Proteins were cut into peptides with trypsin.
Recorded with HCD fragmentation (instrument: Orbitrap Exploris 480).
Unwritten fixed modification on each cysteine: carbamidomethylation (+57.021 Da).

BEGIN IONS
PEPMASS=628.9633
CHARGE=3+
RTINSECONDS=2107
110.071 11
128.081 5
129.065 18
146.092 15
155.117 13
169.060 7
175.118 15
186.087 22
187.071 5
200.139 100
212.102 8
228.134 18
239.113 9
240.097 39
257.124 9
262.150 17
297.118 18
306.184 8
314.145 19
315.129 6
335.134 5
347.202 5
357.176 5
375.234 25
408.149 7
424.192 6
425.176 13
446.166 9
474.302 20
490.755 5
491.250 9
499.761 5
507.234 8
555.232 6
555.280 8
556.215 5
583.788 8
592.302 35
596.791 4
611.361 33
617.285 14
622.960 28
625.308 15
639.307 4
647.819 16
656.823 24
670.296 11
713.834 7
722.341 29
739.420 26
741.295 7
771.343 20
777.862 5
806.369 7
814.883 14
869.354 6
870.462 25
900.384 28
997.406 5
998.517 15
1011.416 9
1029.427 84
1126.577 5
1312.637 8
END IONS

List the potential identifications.
QQGQMQ[Deamidated]GQQMQHVISR (confidence 98%)

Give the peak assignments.
110.071 = imm. H; 175.118 = y1; 186.087 = int(QG); 187.071 = int(Q[Deamidated]G); 239.113 = b2-H2O; 240.097 = b2-NH3; 257.124 = b2; 262.150 = y2; 297.118 = b3-NH3; 306.184 = y5++; 314.145 = b3; 315.129 = int(Q[Deamidated]GQ); 375.234 = y3; 424.192 = b4-H2O; 425.176 = b4-NH3; 446.166 = int(GQMQ[Deamidated]); 474.302 = y4; 490.755 = y8-H2O++; 491.250 = y8-NH3++; 499.761 = y8++; 555.232 = b5-H2O; 555.280 = y9-NH3++; 556.215 = b5-NH3; 583.788 = y10-NH3++; 592.302 = y10++; 611.361 = y5; 622.960 = precursor-H2O+++; 647.819 = y11-H2O++; 656.823 = y11++; 713.834 = y12-NH3++; 722.341 = y12++; 739.420 = y6; 741.295 = b7-H2O; 777.862 = y13-NH3++; 806.369 = y14-NH3++; 814.883 = y14++; 869.354 = b8-H2O; 870.462 = y7; 997.406 = b9-H2O; 998.517 = y8; 1126.577 = y9; 1312.637 = y11

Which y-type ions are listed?
y1, y2, y3, y4, y5, y6, y7, y8, y9, y10, y11, y12 and y14.

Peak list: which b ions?
b2 and b3.

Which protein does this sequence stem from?
(rape) hypothetical protein (DARMORV10_A01P18300.1, A0A816XRM1, Brassica napus), residues 134 to 149; it is shared, with other genes numbering 1.

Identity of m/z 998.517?
m/z 998.517 is assigned as y8, that is, the last 8 residues (QMQHVISR), charge 1+.